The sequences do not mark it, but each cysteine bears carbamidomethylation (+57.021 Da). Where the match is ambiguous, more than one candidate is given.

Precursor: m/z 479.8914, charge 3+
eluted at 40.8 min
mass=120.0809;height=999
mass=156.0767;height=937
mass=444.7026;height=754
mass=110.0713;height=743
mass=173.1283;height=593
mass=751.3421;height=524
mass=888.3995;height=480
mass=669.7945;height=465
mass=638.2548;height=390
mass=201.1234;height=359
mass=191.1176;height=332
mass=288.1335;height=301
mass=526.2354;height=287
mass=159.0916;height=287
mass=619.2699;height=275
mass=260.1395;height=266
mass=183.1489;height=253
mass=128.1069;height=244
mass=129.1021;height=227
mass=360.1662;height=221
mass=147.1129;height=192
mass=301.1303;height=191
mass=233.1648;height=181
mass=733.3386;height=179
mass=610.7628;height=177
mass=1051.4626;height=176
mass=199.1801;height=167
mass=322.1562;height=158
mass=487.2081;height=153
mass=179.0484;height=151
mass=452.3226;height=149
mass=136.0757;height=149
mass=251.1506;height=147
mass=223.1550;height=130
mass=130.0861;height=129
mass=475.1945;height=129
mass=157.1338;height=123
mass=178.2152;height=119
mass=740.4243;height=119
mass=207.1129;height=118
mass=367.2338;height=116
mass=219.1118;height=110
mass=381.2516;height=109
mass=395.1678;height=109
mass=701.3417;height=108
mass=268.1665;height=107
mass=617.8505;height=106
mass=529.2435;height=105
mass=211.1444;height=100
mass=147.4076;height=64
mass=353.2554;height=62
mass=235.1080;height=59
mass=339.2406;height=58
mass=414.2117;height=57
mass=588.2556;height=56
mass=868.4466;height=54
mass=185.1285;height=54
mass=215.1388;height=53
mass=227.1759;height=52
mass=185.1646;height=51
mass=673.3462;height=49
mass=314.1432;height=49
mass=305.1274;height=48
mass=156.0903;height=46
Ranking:
1. VTWYHLYDGFH (confidence 99%)
Mods: none; Monoisotopic mass: 1436.6513 Da; Cleavages seen: 9 of 10; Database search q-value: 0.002; Precursor neutral mass: 1436.652 Da; Specificity: one end was not made by the enzyme; Order not shown by the fragments: G9-F10
Assignments: 110.0713 is immonium H, 120.0809 is immonium F, 136.0757 is immonium Y, 156.0767 is y1, 159.0916 is immonium W, 173.1283 is a2, 201.1234 is b2, 223.1550 is int(HL-CO), 251.1506 is int(HL), 260.1395 is int(TW-CO), 288.1335 is int(TW), 301.1303 is int(YH), 360.1662 is y3, 414.2117 is int(YHL), 444.7026 is y7++, 475.1945 is y4, 487.2081 is int(WYH), 526.2354 is y8++, 529.2435 is int(HLYD), 588.2556 is int(TWYH), 619.2699 is y9++, 638.2548 is y5, 669.7945 is y10++, 751.3421 is y6, 888.3995 is y7, 1051.4626 is y8

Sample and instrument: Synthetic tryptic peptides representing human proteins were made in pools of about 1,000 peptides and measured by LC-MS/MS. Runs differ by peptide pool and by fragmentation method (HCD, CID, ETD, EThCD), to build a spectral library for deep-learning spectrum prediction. Conditions of this sample: run type: standard; material: synthetic tryptic peptide pool. Instrument: Orbitrap Fusion ETD, HCD. No biological sample was used; the peptides were synthesised.